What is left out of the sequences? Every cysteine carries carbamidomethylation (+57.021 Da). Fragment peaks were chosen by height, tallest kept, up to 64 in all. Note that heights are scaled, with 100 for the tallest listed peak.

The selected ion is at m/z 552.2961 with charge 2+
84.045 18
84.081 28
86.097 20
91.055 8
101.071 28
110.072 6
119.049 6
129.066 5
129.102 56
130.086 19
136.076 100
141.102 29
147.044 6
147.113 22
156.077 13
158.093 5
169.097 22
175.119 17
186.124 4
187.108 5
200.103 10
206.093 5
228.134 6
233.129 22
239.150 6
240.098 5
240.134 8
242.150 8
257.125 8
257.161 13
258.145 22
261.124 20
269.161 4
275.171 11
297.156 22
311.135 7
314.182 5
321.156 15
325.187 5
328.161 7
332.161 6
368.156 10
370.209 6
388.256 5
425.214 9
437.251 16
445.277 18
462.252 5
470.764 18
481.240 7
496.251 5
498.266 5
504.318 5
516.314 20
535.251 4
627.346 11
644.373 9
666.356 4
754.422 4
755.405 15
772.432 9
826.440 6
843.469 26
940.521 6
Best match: YPAQQAGLQK, 0.50; else YPAQQAGIQK, 0.50
The sequence fits with Ile and with Leu.
Identified fragments for the leading candidate: 147.113 y1, 275.171 y2, 388.256 y3, 445.277 y4, 516.314 y5, 644.373 y6, 772.432 y7, 843.469 y8, 940.521 y9, 470.764 y9^2+, 261.124 b2, 332.161 b3, 129.102 y1-18, 130.086 y1-17, 257.161 y2-18, 258.145 y2-17, 627.346 y6-17, 755.405 y7-17, 826.440 y8-17, 462.252 y9-17^2+, 233.129 a2, 129.066 AG internal, 141.102 PA-28 internal, 169.097 PA internal, 200.103 AQ internal, 242.150 LQ internal, 257.125 QQ internal, 297.156 PAQ internal, 328.161 AQQ internal, 370.209 QAGL internal, 425.214 PAQQ internal, 496.251 PAQQA internal, 84.045 imm(Q-17), 84.081 imm(K-17), 86.097 imm(L/I), 101.071 imm(Q), 136.076 imm(Y)

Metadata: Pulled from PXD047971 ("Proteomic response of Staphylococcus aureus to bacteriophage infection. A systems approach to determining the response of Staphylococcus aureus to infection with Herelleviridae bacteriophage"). The biological source of the sample is Staphylococcus aureus. Recorded for this sample: strain: SA191REV (sequence type 239); material: cells; medium: LB. Cleavage enzyme: trypsin. Acquisition instrument: Q Exactive HF.